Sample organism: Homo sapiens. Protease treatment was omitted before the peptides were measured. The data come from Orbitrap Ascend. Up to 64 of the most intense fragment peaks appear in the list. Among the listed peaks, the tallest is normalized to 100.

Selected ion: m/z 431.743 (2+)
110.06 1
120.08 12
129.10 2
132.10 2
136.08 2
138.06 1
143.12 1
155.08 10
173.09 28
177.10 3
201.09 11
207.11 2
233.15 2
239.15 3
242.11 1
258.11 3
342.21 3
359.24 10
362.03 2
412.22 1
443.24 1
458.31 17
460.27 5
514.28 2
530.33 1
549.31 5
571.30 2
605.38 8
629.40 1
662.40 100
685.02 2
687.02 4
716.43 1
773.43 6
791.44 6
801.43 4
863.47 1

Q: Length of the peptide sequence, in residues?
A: 8 residues.

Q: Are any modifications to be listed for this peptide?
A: Modifications to report: none.

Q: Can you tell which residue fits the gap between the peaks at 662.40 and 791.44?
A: Here the gap is 129.04, a match for glutamate (E) with its residue mass of 129.04.

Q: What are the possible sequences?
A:
1) AEGFVRAL [very high]

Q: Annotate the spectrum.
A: 120.08: imm F; 132.10: y1; 173.09: a2; 201.09: b2; 258.11: b3; 342.21: y3-NH3; 359.24: y3; 458.31: y4; 460.27: internal GFVR; 605.38: y5; 662.40: y6; 773.43: y7-H2O; 791.44: y7

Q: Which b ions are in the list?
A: b2 and b3.

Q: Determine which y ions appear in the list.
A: y1, y3, y4, y5, y6 and y7.

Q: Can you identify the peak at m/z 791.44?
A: m/z 791.44 is labelled y7, which refers to the last 7 residues (EGFVRAL), charge 1+.

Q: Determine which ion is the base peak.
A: m/z 662.40 is y6: the last 6 residues (GFVRAL), charge 1+.